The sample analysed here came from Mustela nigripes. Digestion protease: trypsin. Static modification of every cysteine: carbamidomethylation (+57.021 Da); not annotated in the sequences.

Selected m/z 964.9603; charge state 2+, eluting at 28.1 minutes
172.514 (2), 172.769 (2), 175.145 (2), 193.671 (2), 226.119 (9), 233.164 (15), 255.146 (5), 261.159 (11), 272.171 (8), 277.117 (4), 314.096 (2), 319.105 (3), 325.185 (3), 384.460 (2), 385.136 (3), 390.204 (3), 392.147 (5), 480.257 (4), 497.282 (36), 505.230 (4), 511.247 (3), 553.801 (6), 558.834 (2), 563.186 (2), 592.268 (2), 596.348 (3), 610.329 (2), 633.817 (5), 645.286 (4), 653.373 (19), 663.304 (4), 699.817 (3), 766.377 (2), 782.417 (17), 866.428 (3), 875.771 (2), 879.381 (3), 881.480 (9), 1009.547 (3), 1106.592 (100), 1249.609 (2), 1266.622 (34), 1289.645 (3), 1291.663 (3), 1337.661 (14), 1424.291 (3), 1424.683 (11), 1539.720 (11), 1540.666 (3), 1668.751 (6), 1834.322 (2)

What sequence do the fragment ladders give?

The neutral mass is 1927.906 Da for the 2+ precursor at m/z 964.9603.

y-ion ladder, read starting at the C-terminus, from H2O plus a proton (19.018):
y2 272.171: +253.153 = a gap, perhaps P + R
y4 497.282: +225.111 = a gap, perhaps P + Q
y5 596.348: +99.066 = V
y6 653.373: +57.025 = G
y7 782.417: +129.044 = E
y8 881.480: +99.063 = V
y9 1009.547: +128.067 = Q
y10 1106.592: +97.045 = P
y11 1266.622: +160.030 = C(+57.02)
y12 1337.661: +71.039 = A
y13 1424.683: +87.022 = S
y14 1539.720: +115.037 = D
y15 1668.751: +129.031 = E
Delta (MH+ - last y): 260.16 = a gap, perhaps F + L/I

The b series goes from the N-terminus, and its starting value is a proton (1.007):
b2 261.159: +260.152 = a gap, perhaps F + L/I
b3 390.204: +129.045 = E
b4 505.230: +115.026 = D
b5 592.268: +87.038 = S
b6 663.304: +71.036 = A

Sequence with mass gaps: {260.152}EDSACPQVEGV{225.111}{253.153}.

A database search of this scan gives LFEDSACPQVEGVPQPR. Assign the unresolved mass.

LF weighs 260.152, for the gap of 260.152.
PQ weighs 225.111, for the gap of 225.111.
PR weighs 253.154, for the gap of 253.153.
Whole peptide: calculated 1927.910 Da, measured 1927.906.

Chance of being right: 0.99
Marked peaks: y10 (1106.592), y4 (497.282), y11 (1266.622), y6 (653.373), y7 (782.417), a2 (233.164), y12 (1337.661), y14 (1539.720), b2 (261.159), y13 (1424.683), y8 (881.480), PQ internal (226.119), y2 (272.171), y10++ (553.801), y15 (1668.751), y11++ (633.817), y2-NH3 (255.146), FED internal (392.147), FE internal (277.117), y4-NH3 (480.257), b6 (663.304), b4 (505.230), b6-H2O (645.286), y9 (1009.547), SAC internal (319.105), b3 (390.204), PQV internal (325.185), y5 (596.348), PQVEG internal (511.247), y11-NH3 (1249.609), b5 (592.268)